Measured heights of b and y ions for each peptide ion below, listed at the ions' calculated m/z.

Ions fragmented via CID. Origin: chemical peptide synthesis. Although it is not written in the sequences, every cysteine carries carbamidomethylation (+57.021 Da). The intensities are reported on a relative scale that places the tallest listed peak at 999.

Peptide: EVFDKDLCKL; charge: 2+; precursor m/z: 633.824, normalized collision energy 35
229.118 100 b2
260.197 230 y2
376.187 20 b3
388.720 150 y6++
420.228 200 y3
446.234 50 y7++
491.214 90 b4
504.229 30 b8++
519.768 999 y8++
533.312 350 y4
568.276 460 b9++
569.302 400 y9++
619.309 90 b5
648.339 210 y5
734.336 190 b6
776.433 380 y6
847.420 110 b7
891.460 260 y7
1007.450 280 b8
1038.529 350 y8
1135.545 30 b9

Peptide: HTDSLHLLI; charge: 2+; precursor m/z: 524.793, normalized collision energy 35
239.114 20 b2
245.186 90 y2
346.162 350 b6++
358.270 20 y3
402.704 999 b7++
459.246 759 b8++
495.329 20 y4
554.257 20 b5
691.316 120 b6
804.400 110 b7
810.472 30 y7
911.520 30 y8

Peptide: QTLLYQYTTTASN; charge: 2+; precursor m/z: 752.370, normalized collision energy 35
220.093 203 y2
230.114 34 b2
291.130 203 y3
343.198 118 b3
392.178 288 y4
456.282 373 b4
493.225 508 y5
594.273 999 y6
619.345 677 b5
747.404 17 b6
757.336 51 y7
885.395 914 y8
910.467 931 b7
1011.515 559 b8
1048.458 626 y9
1112.562 339 b9
1161.542 135 y10
1213.610 406 b10
1284.647 745 b11
1371.679 271 b12

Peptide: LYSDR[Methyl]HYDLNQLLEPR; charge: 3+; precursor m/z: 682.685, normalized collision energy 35
272.172 410 y2
277.155 30 b2
364.187 20 b3
378.224 20 y6++
393.698 20 b6++
401.214 110 y3
435.246 30 y7++
475.230 50 b7++
479.214 40 b4
491.788 40 y8++
514.298 410 y4
532.743 240 b8++
549.301 30 y9++
589.285 220 b9++
627.382 330 y5
630.833 140 y10++
646.307 420 b10++
649.330 60 b5
699.362 30 y11++
710.336 579 b11++
755.441 170 y6
766.878 609 b12++
784.421 180 y12++
786.389 90 b6
823.420 320 b13++
841.934 30 y13++
869.484 230 y7
885.450 460 y14++
887.942 999 b14++
936.468 30 b15++
949.453 30 b7
966.982 80 y15++
982.568 70 y8
1064.480 60 b8
1097.595 30 y9
1177.564 30 b9
1291.607 10 b10

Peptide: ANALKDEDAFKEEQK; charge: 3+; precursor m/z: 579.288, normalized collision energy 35
186.087 180 b2
257.124 400 b3
275.171 240 y2
331.179 80 y5++
370.208 110 b4
371.690 10 b7++
404.214 210 y3
429.204 30 b8++
440.232 739 y7++
498.303 380 b5
533.257 310 y4
538.256 20 b10++
562.267 320 y9++
602.304 30 b11++
613.330 200 b6
619.780 559 y10++
661.352 300 y5
666.825 130 b12++
683.828 649 y11++
731.346 999 b13++
740.370 729 y12++
742.373 140 b7
775.888 899 y13++
795.376 200 b14++
808.420 140 y6
832.910 60 y14++
857.400 539 b8
879.457 60 y7
928.437 160 b9
994.484 20 y8
1075.505 240 b10
1123.527 20 y9
1203.600 30 b11
1238.554 20 y10

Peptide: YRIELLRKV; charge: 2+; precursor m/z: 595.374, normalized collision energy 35
246.181 24 y2
320.172 84 b2
402.282 36 y3
433.256 12 b3
435.792 12 y7++
472.787 289 b7++
513.843 60 y8++
515.366 60 y4
536.835 999 b8++
562.298 180 b4
628.450 156 y5
675.382 36 b5
757.493 60 y6
788.466 72 b6
870.577 229 y7
944.568 24 b7

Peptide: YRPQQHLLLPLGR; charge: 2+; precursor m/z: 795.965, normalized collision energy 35
232.140 10 y2
320.172 220 b2
345.224 30 y3
405.704 20 b6++
417.224 20 b3
442.277 390 y4
462.246 130 b7++
518.788 200 b8++
523.827 20 y9++
545.283 80 b4
555.361 230 y5
575.330 110 b9++
587.856 30 y10++
623.856 80 b10++
636.383 410 y11++
668.445 290 y6
673.342 110 b5
680.398 50 b11++
708.909 80 b12++
714.433 80 y12++
781.529 270 y7
810.401 60 b6
918.588 270 y8
923.485 80 b7
1036.569 250 b8
1046.647 180 y9
1149.653 679 b9
1174.705 40 y10
1271.758 999 y11
1359.790 30 b11
1416.811 509 b12

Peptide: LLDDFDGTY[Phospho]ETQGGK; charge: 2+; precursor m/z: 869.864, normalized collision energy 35
261.156 60 y3
342.202 50 b3
389.214 50 y4
457.229 110 b4
482.195 50 y8++
490.262 120 y5
510.705 30 y9++
604.298 190 b5
619.305 200 y6
641.753 100 y11++
699.266 170 y12++
719.325 360 b6
756.780 260 y13++
776.346 60 b7
813.322 280 y14++
862.334 260 y7
877.394 20 b8
963.382 140 y8
1020.403 999 y9
1120.423 190 b9
1135.430 559 y10
1249.466 70 b10
1282.499 260 y11
1350.514 30 b11
1397.526 160 y12
1478.572 90 b12
1512.553 120 y13
1535.594 10 b13
1592.615 40 b14
1625.637 20 y14